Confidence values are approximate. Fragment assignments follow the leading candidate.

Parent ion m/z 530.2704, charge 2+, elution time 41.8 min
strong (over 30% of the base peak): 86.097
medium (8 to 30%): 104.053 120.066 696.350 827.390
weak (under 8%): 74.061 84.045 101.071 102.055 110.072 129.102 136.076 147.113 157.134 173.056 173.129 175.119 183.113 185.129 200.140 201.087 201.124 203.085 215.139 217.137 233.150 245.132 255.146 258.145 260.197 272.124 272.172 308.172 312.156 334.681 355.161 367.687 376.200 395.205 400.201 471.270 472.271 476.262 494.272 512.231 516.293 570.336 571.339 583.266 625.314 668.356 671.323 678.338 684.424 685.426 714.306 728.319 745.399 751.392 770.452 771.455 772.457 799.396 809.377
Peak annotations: 120.066 -> y_1, 233.150 -> y_2, 308.172 -> b_3, 395.205 -> b_4, 494.272 -> b_5, 625.314 -> b_6, 696.350 -> b_7, 827.390 -> b_8, 102.055 -> y_1-H2O, 215.139 -> y_2-H2O, 476.262 -> b_5-H2O, 678.338 -> b_7-H2O, 809.377 -> b_8-H2O, 668.356 -> a_7, 799.396 -> a_8, 203.085 -> int MA, 217.137 -> int MI-CO, 245.132 -> int MI, 74.061 -> imm T, 86.097 -> imm L/I, 104.053 -> imm M, 110.072 -> imm H
Peptide: IGHSVMAMIT
Estimated probability: 99%
Close rivals: none found
Chemical formula: C45H78N12O13S2; Monoisotopic mass: 1058.5253 Da; Precursor error: +0.9 ppm; Observed mass: 1058.526 Da; Specificity: one end was not made by the enzyme; Residues whose order the peaks leave open: I1-H3

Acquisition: The sample was taken from Synechocystis sp. PCC 6803 substr. GT-I. The protein sample was treated with trypsin for digestion. Instrument: Q Exactive HF (fragmentation by HCD).